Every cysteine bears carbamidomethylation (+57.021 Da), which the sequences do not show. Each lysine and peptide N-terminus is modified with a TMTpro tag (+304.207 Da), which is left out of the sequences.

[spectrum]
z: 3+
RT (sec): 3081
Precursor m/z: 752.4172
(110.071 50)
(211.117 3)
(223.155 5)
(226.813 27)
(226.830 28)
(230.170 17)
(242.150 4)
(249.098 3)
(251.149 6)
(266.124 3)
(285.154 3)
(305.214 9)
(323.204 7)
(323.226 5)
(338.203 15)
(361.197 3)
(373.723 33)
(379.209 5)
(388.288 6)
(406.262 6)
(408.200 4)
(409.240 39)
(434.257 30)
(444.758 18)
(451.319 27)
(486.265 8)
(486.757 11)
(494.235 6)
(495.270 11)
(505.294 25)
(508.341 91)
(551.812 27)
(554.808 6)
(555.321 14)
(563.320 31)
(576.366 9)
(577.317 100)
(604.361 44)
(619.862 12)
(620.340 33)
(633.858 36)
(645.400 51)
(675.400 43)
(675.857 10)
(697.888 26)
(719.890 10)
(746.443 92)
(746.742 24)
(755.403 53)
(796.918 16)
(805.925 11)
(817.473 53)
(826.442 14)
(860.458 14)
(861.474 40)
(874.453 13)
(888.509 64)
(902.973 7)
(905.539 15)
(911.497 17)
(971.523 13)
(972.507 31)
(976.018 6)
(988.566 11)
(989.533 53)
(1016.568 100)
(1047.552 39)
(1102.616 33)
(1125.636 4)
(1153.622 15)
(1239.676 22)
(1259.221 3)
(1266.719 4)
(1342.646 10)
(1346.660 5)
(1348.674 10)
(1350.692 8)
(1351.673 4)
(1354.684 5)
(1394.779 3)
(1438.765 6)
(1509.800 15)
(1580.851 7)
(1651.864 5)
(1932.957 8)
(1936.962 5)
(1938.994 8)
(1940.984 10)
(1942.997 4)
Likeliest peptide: EAVAAAAQHIQDTHGK
Reliability: almost certain
Modifications: only the fixed ones; Formula: C85[13C]14H161N25[15N]4O30; Explained intensity: 77%; Cleavages seen: 15 of 15; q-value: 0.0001; From protein: carbonic anhydrase (Bd1735, Q6MMA1); Measured neutral mass: 2254.230 Da; Order not fixed by the main ion series: none
Peak labels:
110.071 imm(H)
223.155 HI-28 internal
242.150 IQ internal
251.149 HI internal
266.124 QH internal
285.154 AAAA internal
305.214 whole tag
323.204 y3^2+
379.209 QHI internal
406.262 a1
408.200 AAQH internal
434.257 b1
451.319 y1
486.265 y6-18^2+
486.757 y6-17^2+
494.235 HIQD internal
495.270 y6^2+
505.294 b2
508.341 y2
551.812 y7^2+
576.366 a3
577.317 b9^2+
604.361 b3
620.340 y8^2+
633.858 b10^2+
645.400 y3
675.400 b4
675.857 y9-17^2+
697.888 b11^2+
719.890 y10^2+
746.443 b5
746.742 p-17^3+
755.403 b12^2+
796.918 b13-18^2+
805.925 b13^2+
817.473 b6
826.442 y13^2+
861.474 y5
874.453 b14^2+
888.509 b7
902.973 b15^2+
911.497 y15^2+
971.523 y6-18
972.507 y6-17
989.533 y6
1016.568 b8
1102.616 y7
1125.636 a9
1153.622 b9
1239.676 y8
1266.719 b10
1394.779 b11
1438.765 y10
1509.800 b12
1580.851 y12

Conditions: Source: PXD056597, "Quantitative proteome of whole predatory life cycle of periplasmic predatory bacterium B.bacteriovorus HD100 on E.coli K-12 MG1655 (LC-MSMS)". organism=Bdellovibrio bacteriovorus HD100. The sample: strain: HD100 and K-12 MG1655; material: cell pellet; genotype: wild type; medium: Ca/HEPES buffer. enzyme=trypsin. Data acquired on Orbitrap Fusion Lumos.